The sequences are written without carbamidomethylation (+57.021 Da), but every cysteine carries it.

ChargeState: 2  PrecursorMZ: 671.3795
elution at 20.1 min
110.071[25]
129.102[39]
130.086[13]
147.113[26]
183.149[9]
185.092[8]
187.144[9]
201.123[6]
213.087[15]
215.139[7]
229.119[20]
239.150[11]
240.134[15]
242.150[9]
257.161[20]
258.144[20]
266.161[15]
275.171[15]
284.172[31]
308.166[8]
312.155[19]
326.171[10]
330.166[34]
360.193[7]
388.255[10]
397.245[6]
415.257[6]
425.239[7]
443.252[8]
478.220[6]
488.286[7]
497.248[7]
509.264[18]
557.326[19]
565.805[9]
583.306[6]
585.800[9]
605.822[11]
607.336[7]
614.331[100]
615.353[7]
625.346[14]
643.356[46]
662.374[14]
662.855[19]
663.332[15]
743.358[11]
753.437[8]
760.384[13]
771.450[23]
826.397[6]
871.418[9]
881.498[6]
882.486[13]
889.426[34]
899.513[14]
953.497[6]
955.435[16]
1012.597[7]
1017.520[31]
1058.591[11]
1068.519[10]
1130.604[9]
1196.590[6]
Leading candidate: LDTLQKPYVHK 99%
Precursor mass error: -0.6 ppm | Bond coverage: 7 of 10 | Observed mass: 1340.744 Da
Peaks accounted for:
147.113 → y1
284.172 → y2
643.356 → y5
771.450 → y6
899.513 → y7
1012.597 → y8
557.326 → y9^2+
229.119 → b2
330.166 → b3
443.252 → b4
1058.591 → b9
129.102 → y1-18
130.086 → y1-17
266.161 → y2-18
882.486 → y7-17
312.155 → b3-18
425.239 → b4-18
201.123 → a2
415.257 → a4
662.374 → precursor-18^2+
360.193 → internal-PYV
488.286 → internal-KPYV
497.248 → internal-PYVH
110.071 → imm H

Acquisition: Sample conditions: run type: standard. Spectra were acquired by HCD fragmentation. These are synthetic peptides, not a digest.